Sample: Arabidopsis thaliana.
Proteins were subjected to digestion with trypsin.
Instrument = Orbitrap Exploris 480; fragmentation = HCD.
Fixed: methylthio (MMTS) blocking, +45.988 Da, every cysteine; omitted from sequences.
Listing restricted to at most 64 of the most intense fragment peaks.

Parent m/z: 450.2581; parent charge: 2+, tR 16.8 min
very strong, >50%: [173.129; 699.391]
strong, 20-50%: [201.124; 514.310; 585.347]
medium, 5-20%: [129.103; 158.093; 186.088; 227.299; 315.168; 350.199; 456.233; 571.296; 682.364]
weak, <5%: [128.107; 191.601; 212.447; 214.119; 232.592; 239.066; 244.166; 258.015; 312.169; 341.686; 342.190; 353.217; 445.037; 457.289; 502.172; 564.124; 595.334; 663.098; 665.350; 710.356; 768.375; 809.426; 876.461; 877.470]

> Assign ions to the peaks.
y2+ +PK = 244.17, y4+ +GR = 457.29, y5+ +G = 514.31, y6+ +A = 585.35, y7+ +N = 699.39, y7++ = 350.20, b2+ +TV = 201.12, b3+ +N = 315.17, y1-H2O+ = 129.10, y7-NH3+ = 682.36, y7-NH3++ = 341.69, a2+ = 173.13, internal-NA-CO = 158.09, internal-NA = 186.09, internal-VN = 214.12, internal-AGGR = 342.19

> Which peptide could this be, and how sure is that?
TVNAGGRPK - 0.99

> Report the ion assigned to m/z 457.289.
That's y4+ at m/z 457.289, in other words the last 4 residues (GRPK), charge 1+.